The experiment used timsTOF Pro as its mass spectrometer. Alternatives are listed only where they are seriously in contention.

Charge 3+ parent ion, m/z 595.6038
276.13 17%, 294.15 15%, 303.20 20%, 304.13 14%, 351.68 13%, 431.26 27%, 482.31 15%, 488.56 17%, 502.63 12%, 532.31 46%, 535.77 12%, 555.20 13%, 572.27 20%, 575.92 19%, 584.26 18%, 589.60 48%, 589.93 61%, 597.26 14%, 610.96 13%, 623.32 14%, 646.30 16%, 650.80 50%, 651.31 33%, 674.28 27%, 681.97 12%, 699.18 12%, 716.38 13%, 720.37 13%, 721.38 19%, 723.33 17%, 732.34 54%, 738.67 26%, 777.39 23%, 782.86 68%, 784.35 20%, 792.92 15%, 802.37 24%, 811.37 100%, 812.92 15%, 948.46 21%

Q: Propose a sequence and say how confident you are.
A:
1. YGTYNTHGGGGGMTGAVGK, secure

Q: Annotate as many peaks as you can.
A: y3 303.20, b3-H2O 304.13, y8-H2O++ 351.68, y5 431.26, y16+++ 488.56, y6 532.31, parent-H2O+++ 589.60, parent-NH3+++ 589.93, y15++ 650.80, y8 720.37, y16-H2O++ 723.33, y16++ 732.34, y9 777.39, y17++ 782.86, y18-H2O++ 802.37, y18++ 811.37, y12 948.46